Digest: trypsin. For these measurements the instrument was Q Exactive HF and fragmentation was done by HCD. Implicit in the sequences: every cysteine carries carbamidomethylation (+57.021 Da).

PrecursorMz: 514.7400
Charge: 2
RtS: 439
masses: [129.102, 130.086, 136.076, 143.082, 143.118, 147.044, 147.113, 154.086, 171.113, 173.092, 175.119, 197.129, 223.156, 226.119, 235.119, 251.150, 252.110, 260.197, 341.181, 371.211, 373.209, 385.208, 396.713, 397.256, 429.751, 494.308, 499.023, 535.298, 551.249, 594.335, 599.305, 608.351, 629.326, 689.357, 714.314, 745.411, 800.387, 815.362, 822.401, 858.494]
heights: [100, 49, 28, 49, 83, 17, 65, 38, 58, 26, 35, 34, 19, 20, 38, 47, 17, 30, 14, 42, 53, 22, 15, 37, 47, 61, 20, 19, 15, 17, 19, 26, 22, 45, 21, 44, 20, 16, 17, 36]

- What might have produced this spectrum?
  AAATYEQM(ox)K (near certain)

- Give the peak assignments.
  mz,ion
129.10,y1-H2O
130.09,y1-NH3
136.08,Y immonium
143.08,b2
147.11,y1
551.25,y4
714.31,y5
815.36,y6
822.40,y7-CH4SO
Probably mixed in: AVLHNPHLK [z=2] - b2 171.11, y2 260.20, y3 397.26, y4 494.31, b5 535.30, y5 608.35, y6 745.41, y7 858.49